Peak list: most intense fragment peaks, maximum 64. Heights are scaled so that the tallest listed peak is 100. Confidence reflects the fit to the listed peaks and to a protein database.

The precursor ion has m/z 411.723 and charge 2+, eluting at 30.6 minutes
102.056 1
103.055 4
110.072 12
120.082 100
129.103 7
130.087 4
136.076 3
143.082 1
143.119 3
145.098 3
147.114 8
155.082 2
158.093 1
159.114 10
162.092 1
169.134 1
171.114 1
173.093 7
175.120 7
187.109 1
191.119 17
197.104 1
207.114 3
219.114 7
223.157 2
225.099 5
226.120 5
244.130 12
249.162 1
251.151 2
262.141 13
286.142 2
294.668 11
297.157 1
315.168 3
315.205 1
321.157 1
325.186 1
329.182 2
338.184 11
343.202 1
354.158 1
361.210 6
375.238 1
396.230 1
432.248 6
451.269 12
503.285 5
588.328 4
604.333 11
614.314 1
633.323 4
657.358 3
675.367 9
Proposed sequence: FATAAVDK
Reliability: very high, 99%
Chemical formula: C37H59N9O12 | Matched intensity: 67% | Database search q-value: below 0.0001 | Protein's organism: Candida albicans | Observed mass: 821.431 Da
Fragment ions: 147.11 -> y1+ | 262.14 -> y2+ | 361.21 -> y3+ | 432.25 -> y4+ | 503.29 -> y5+ | 604.33 -> y6+ | 675.37 -> y7+ | 219.11 -> b2+ | 129.10 -> y1-H2O+ | 130.09 -> y1-NH3+ | 244.13 -> y2-H2O+ | 343.20 -> y3-H2O+ | 657.36 -> y7-H2O+ | 329.18 -> y7-H2O++ | 191.12 -> a2+ | 143.08 -> AA internal | 143.12 -> AV-CO internal | 145.10 -> AT-CO internal | 155.08 -> AT-H2O internal | 171.11 -> AV internal | 173.09 -> AT internal | 286.14 -> AVD internal | 315.17 -> ATAA internal | 120.08 -> imm(F)

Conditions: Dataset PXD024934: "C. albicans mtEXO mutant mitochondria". The sample was taken from Candida albicans. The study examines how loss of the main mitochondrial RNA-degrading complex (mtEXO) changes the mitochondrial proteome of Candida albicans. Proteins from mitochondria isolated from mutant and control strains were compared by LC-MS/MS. Experimental condition: material: isolated mitochondria; extract: FASP trypsin digest. The enzyme used for digestion was trypsin. Fragmentation: HCD; instrument: LTQ Orbitrap Elite.